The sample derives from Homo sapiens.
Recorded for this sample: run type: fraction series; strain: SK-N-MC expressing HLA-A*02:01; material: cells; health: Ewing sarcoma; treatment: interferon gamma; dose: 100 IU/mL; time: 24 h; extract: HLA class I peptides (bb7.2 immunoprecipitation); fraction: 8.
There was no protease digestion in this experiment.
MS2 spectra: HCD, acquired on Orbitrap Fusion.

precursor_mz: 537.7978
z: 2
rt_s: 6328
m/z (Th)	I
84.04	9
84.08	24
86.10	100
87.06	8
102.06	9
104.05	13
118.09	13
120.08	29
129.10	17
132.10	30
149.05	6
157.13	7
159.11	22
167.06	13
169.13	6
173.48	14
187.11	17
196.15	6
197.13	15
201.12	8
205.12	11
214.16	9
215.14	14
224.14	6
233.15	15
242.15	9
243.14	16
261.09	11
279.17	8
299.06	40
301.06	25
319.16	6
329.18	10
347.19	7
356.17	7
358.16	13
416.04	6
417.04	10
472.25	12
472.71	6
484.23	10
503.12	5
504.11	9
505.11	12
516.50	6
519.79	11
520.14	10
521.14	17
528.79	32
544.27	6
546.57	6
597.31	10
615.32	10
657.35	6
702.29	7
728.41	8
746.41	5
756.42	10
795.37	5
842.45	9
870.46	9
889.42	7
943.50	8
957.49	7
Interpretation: QLMEILNTL
Certainty: confident, 99%
Elemental formula: C47H83N11O15S
Calculated mass: 1073.5791 Da
Precursor mass error: +1.8 ppm
Protein: Alsin (ALS2, Q96Q42)
Taxon: Homo sapiens
Observed mass: 1073.581 Da
Residues whose order the peaks leave open: Q1-L2, M3-I5
Fragment assignments: imm(E-H2O) 84.04 | imm(L/I) 86.10 | imm(N) 87.06 | imm(E) 102.06 | imm(M) 104.05 | y(1) 132.10 | a(2) 214.16 | y(2)-H2O 215.14 | b(2)-H2O 224.14 | y(2) 233.15 | b(2) 242.15 | y(3)-H2O 329.18 | y(3) 347.19 | b(3)-NH3 356.17 | b(4)-H2O 484.23 | precursor-H2O^2 528.79 | b(5)-H2O 597.31 | b(5) 615.32 | b(6) 728.41 | b(7) 842.45 | b(8) 943.50